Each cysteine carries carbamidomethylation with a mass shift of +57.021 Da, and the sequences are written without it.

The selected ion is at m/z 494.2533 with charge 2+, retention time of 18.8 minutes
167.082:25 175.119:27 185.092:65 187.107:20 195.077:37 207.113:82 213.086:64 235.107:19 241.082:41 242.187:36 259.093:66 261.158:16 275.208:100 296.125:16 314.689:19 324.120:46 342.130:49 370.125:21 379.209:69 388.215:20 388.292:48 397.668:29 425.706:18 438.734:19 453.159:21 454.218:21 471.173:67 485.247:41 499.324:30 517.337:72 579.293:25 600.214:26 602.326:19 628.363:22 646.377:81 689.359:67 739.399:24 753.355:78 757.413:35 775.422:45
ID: [-17.0265]-QTEEEIKK 0.99
PTMs: cyclisation to pyroglutamate on the N-terminus
Chemical formula: C42H70N10O17
Mass error: +0.0 ppm
Intensity explained: 69%
Bond coverage: 6 of 7
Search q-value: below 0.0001
Species: Aquifex aeolicus
Order taken from the database: none
What each peak is: 275.208 -> y2, 646.377 -> y5, 517.337 -> y4, 379.209 -> y6-H2O^2, 471.173 -> b4, 259.093 -> internal-EE, 185.092 -> a2, 213.086 -> b2, 342.130 -> b3, 388.292 -> y3, 324.120 -> b3-H2O, 775.422 -> y6, 485.247 -> precursor-H2O^2, 241.082 -> internal-EE-H2O, 195.077 -> b2-H2O, 242.187 -> internal-IK, 757.413 -> y6-H2O, 499.324 -> y4-H2O, 600.214 -> b5, 628.363 -> y5-H2O, 453.159 -> b4-H2O, 388.215 -> y6^2, 438.734 -> y7^2, 314.689 -> y5-H2O^2

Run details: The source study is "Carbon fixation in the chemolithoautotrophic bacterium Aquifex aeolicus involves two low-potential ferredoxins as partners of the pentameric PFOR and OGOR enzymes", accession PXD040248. Material from Aquifex aeolicus was analysed. Sample details: strain: VF5; material: cells; medium: SME mineral medium with thiosulfate under H2/CO2; time: late exponential phase; extract: total protein extract (5% SDS), S-Trap digestion. Proteolysis: trypsin. Acquired on Q Exactive with HCD.